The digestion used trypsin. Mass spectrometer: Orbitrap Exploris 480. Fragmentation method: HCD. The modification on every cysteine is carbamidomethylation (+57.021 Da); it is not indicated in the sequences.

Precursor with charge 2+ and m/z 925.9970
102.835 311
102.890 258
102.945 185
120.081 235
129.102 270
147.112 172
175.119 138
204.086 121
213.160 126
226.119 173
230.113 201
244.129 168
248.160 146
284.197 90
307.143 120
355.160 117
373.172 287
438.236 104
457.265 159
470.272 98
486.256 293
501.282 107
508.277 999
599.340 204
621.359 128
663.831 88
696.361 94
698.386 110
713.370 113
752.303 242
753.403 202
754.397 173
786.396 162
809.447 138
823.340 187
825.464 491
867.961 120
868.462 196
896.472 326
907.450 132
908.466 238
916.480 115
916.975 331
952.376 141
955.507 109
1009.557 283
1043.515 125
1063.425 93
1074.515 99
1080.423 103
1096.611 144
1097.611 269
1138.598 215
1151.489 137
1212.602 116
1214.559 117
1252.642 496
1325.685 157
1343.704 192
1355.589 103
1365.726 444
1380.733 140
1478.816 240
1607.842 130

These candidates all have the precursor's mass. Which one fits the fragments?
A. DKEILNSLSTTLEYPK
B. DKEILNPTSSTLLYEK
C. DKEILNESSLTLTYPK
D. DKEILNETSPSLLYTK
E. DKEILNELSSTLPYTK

E; DKEILNELSSTLPYTK. Matching b and y ions: 12 for A, 12 for B, 16 for C, 14 for D and 18 for E.

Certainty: fairly high, 90%
Ions assigned:
* 147.11 = y_1
* 248.16 = y_2
* 508.28 = y_4
* 621.36 = y_5
* 809.45 = y_7
* 896.47 = y_8
* 1009.56 = y_9
* 1138.60 = y_10
* 1252.64 = y_11
* 1365.73 = y_12
* 1478.82 = y_13
* 1607.84 = y_14
* 244.13 = b_2
* 373.17 = b_3
* 486.26 = b_4
* 599.34 = b_5
* 955.51 = b_8
* 1343.70 = b_12
* 129.10 = y_1-18
* 226.12 = b_2-18
* 355.16 = b_3-18
* 696.36 = b_6-17
* 1212.60 = b_11-18
* 1325.69 = b_12-18
Apparently also in the isolation window: LVAYTPGCGSVSEVGFAQEAGCDLCK [z=3] - b_2 213.16, b_3 284.20, y_2 307.14, y_6 752.30, y_7 823.34, y_10 1151.49